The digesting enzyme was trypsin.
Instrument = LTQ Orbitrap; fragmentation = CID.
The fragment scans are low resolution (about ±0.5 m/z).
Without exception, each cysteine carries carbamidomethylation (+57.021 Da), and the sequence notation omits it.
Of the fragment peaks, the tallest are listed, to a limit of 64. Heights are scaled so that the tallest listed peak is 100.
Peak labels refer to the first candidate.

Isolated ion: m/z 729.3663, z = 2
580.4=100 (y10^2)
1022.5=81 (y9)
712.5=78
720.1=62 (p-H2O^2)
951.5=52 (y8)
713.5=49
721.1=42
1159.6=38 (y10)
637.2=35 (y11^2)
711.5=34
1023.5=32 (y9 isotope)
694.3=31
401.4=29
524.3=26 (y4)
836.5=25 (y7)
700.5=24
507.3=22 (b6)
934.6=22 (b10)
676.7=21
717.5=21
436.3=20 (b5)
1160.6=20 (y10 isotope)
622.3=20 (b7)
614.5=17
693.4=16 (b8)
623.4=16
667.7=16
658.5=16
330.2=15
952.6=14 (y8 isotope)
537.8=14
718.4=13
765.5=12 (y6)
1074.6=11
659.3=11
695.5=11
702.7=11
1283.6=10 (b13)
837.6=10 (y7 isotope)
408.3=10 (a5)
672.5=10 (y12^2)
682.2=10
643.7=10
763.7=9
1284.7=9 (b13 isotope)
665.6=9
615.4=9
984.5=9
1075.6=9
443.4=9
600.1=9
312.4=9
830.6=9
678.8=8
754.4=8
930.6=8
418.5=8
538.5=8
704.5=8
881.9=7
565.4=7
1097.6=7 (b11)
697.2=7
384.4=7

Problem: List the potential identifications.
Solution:
  GGALHADAQLYADR | good

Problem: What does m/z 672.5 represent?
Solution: m/z 672.5 corresponds to y12^2, i.e. the last 12 residues (ALHADAQLYADR), charge 2+.

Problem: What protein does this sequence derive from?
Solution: Calcium-dependent secretion activator 2 (Cadps2, Q8BYR5), residues 612 to 625.

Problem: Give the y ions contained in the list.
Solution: y4, y6, y7, y8, y9, y10, y11 and y12.

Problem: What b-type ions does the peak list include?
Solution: b5, b6, b7, b8, b10, b11 and b13.